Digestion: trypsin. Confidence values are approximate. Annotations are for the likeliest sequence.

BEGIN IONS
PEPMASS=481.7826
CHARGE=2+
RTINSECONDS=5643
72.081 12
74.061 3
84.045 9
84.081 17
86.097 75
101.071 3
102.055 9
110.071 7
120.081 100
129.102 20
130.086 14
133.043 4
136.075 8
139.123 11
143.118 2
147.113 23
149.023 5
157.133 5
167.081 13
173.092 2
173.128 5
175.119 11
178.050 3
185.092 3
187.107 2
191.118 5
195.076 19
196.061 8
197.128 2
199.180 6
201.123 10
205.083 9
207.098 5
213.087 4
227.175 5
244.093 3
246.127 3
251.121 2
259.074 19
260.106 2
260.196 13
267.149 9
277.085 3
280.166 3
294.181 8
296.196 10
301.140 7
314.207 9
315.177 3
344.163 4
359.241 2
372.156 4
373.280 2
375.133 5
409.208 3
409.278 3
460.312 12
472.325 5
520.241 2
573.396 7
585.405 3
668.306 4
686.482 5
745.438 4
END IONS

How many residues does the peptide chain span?
Residue count: 8.

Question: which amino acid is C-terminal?
K (lysine).

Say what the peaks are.
ion	m/z
y1 +K	147.113
y2 +L	260.196
y3 +L	373.280
y4 +S	460.312
y5 +I	573.396
y6 +I	686.482
b2 +EM(+15.99)	277.085
y1-H2O	129.102
y1-NH3	130.086
b2-CH4SO	213.087
b2-H2O	259.074
b3-H2O	372.156
a1	102.055
int. IIS-H2O	296.196
int. IIS	314.207
imm(E-H2O)	84.045
imm(K-NH3)	84.081
imm(L/I)	86.097

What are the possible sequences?
EM(+15.99)IISLLK
Reliability: 99%

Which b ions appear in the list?
b2.

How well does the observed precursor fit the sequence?
The deviation from the calculated m/z of 481.7832 is -1.2 ppm.

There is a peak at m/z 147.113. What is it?
The peak at m/z 147.113 is assigned to y1, which represents the last residue (K), charge 1+.

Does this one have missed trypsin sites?
The peptide contains none.